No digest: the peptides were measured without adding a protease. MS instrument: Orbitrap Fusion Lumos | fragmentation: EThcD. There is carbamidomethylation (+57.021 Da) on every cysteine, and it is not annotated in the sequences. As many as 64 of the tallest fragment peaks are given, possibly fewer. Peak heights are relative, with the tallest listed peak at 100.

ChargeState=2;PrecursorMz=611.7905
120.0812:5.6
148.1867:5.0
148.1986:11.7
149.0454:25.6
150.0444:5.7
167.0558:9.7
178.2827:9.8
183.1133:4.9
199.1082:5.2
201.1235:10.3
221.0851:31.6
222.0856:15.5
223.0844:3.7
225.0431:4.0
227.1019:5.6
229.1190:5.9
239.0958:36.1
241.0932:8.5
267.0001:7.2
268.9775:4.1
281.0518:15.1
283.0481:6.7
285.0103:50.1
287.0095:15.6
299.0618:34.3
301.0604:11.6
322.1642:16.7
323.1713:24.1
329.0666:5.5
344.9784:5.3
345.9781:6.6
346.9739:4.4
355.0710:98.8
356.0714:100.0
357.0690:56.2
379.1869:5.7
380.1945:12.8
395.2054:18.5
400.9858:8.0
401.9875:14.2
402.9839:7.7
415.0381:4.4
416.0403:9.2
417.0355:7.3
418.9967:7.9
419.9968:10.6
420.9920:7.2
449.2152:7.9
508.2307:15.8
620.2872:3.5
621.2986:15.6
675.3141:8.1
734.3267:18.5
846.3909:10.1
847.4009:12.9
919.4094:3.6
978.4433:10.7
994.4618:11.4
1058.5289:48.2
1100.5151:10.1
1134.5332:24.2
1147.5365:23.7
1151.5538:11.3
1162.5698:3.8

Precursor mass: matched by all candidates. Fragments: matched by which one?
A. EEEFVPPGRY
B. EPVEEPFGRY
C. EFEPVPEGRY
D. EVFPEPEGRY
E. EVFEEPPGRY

EVFPEPEGRY, option D. Matching b, y, c and z ions: 4 for A, 6 for B, 6 for C, 11 for D and 8 for E.

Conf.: secure
Labelled peaks: 120.08 imm F; 201.12 a2+; 229.12 b2+; 322.16 z2+; 323.17 z2+H+; 379.19 z3+; 380.19 z3+H+; 395.21 y3+; 508.23 z4+; 621.30 y5+; 734.33 z6+; 847.40 y7+; 978.44 z8+; 994.46 y8+; 1058.53 c9+